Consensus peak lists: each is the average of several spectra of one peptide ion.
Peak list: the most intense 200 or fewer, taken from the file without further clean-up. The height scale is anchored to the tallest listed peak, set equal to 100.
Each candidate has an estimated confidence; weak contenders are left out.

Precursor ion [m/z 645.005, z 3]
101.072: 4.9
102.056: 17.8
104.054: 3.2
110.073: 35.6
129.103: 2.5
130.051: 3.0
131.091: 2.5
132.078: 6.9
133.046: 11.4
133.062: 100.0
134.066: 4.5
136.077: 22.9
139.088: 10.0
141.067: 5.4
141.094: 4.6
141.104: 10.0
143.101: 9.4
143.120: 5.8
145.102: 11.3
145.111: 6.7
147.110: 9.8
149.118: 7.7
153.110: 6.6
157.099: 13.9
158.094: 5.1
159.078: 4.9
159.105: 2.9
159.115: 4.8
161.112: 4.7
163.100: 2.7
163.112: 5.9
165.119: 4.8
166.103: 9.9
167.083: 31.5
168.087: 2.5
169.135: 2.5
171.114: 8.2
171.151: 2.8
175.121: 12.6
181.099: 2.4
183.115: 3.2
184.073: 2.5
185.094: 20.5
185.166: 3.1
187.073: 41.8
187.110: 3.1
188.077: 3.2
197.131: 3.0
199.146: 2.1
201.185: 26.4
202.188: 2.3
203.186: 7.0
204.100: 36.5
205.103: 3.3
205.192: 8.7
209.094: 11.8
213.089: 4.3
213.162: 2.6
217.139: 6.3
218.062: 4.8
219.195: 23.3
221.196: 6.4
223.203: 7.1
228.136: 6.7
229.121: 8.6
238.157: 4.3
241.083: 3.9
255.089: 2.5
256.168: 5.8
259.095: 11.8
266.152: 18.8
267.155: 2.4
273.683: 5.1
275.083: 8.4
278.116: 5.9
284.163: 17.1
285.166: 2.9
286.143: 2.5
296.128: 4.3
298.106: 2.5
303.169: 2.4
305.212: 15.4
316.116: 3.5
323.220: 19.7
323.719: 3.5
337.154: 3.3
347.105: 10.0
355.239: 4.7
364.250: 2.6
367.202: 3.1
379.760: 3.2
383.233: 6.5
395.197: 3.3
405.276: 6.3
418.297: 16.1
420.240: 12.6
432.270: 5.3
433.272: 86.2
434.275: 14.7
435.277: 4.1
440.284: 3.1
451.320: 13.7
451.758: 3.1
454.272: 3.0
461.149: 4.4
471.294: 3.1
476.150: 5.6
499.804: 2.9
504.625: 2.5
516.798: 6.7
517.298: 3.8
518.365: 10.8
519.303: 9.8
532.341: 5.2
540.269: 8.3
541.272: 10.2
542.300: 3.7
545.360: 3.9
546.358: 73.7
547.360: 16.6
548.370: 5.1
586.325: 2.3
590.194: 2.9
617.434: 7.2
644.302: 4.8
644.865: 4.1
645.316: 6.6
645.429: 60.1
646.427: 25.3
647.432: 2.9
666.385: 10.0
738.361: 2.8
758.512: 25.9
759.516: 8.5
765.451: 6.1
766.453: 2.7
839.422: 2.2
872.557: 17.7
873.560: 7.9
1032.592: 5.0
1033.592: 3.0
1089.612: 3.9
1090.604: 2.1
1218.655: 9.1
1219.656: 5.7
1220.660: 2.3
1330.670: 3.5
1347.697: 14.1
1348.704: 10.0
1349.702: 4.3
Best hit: (+304.21)-QIVLNC(+57.02)GEEPSVVAN - almost certain
Modifications: an iTRAQ 8-plex tag on the N-terminus and carbamidomethylation on C6
Calculated monoisotopic mass: 1931.9929 Da
Intensity explained: 46%
Stretches of unproven order: V3-L4, P10-V12
Matched peaks: 133.062 y1+ | 204.100 y2+ | 303.169 y3+ | 586.325 y6+ | 433.272 b1+ | 546.358 b2+ | 758.512 b4+ | 872.557 b5+ | 1032.592 b6+ | 1089.612 b7+ | 1218.655 b8+ | 1347.697 b9+ | 187.073 y2-NH3+ | 286.143 y3-NH3+ | 1330.670 b9-NH3+ | 405.276 a1+ | 518.365 a2+ | 617.434 a3+ | 266.152 internal PSV-H2O | 284.163 internal PSV | 298.106 internal GEE-H2O | 316.116 internal GEE | 347.105 internal C(+57.02)GE | 383.233 internal PSVV | 440.284 internal IVLN | 454.272 internal PSVVA | 461.149 internal NC(+57.02)GE | 476.150 internal C(+57.02)GEE | 101.072 immonium Q | 102.056 immonium E | 133.046 immonium C(cam) | 305.212 whole tag | 134.066 y1+ 13C | 188.077 y2-NH3+ 13C | 205.103 y2+ 13C | 267.155 internal PSV-H2O 13C | 285.166 internal PSV 13C | 434.275 b1+ 13C | 435.277 b1+ 13C2 | 547.360 b2+ 13C | 548.370 b2+ 13C2 | 759.516 b4+ 13C | 873.560 b5+ 13C | 1033.592 b6+ 13C | 1090.604 b7+ 13C | 1219.656 b8+ 13C | 1220.660 b8+ 13C2 | 1348.704 b9+ 13C | 1349.702 b9+ 13C2

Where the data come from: Species sampled: Escherichia coli. Tandem mass spectra were obtained by HCD.